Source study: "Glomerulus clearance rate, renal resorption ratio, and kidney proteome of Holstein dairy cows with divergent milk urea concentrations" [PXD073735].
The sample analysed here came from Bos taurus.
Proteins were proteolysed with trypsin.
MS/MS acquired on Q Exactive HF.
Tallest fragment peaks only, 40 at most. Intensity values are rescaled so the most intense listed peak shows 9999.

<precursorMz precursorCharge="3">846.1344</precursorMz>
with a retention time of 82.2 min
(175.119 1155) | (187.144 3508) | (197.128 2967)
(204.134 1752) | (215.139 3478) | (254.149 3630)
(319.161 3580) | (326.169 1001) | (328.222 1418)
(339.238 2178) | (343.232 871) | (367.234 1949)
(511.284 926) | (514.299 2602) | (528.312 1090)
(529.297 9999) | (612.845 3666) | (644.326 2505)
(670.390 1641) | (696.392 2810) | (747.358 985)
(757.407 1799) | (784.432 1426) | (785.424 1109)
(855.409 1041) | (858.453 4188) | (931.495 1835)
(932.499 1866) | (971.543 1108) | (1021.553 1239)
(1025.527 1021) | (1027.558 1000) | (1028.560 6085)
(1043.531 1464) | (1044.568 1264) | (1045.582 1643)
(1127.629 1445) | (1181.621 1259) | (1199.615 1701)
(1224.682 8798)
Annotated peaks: 204.13 = y2 +GK, 319.16 = y3 +N(deam), 529.30 = y5 +PI, 644.33 = y6 +D, 757.41 = y7 +I, 858.45 = y8 +T, 971.54 = y9 +I, 1028.56 = y10 +G, 1127.63 = y11 +V, 1224.68 = y12 +P, 612.85 = y12^2, 215.14 = b2 +TL, 328.22 = b3 +I, 1043.53 = b11, 1199.62 = b13 +VG, 197.13 = b2-H2O, 1025.53 = b11-H2O, 1181.62 = b13-H2O, 187.14 = a2, 254.15 = int(PVG), 326.17 = int(IDP), 367.23 = int(VGLP)
Candidate: TLIANDGTSLGVGLPVGITIDPIN(deam)GK
Reliability: confident, 98%
PTMs: deamidation on N24
Elemental formula: C112H190N28O38
Calculated mass: 2535.3796 Da
Error: +0.7 ppm
Intensity explained: 72%
Bonds covered: 14 of 25
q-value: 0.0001
Organism: Bos taurus
Order not fixed by the main ion series: T1-L2, A4-G11, V12-G13, P22-I23, G25-K26